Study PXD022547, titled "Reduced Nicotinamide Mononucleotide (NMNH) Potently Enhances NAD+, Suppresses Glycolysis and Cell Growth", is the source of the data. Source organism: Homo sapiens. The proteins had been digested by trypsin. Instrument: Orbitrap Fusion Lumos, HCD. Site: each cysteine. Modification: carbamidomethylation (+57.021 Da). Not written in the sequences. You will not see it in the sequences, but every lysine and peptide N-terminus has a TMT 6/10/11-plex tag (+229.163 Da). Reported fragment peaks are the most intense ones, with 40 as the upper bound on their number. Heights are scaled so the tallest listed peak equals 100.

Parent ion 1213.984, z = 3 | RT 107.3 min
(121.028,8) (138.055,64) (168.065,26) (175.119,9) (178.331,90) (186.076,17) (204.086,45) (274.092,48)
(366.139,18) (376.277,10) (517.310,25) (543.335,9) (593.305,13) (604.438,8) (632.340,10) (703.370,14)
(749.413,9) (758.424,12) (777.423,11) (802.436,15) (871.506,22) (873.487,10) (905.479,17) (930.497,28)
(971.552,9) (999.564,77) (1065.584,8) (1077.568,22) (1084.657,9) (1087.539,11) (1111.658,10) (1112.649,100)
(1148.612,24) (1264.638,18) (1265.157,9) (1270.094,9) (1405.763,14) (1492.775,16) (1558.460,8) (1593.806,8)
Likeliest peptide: LAEGTGLQIPPAAQQALQMSGSLAFGAVADLQTR
Est. probability: 0.90
Competing matches: none
Mods: only the fixed ones
Theoretical neutral mass: 3638.9293 Da
Explained intensity: 52%
Cleavages seen: 16 of 33
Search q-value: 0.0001
Order not shown by the fragments: L1-E3, G4-G6, P10-M19, G21-L23, L31-T33
Labelled peaks:
  175.12 y1
  517.31 y4
  632.34 y5
  703.37 y6
  802.44 y7
  873.49 y8
  930.50 y9
  1077.57 y10
  1148.61 y11
  1405.76 y14
  1492.78 y15
  1264.64 y25++
  543.34 b3
  758.42 b6
  871.51 b7
  999.56 b8
  1112.65 b9
  1087.54 y21-H2O++
  1084.66 a9
  593.31 internal PPAAQQ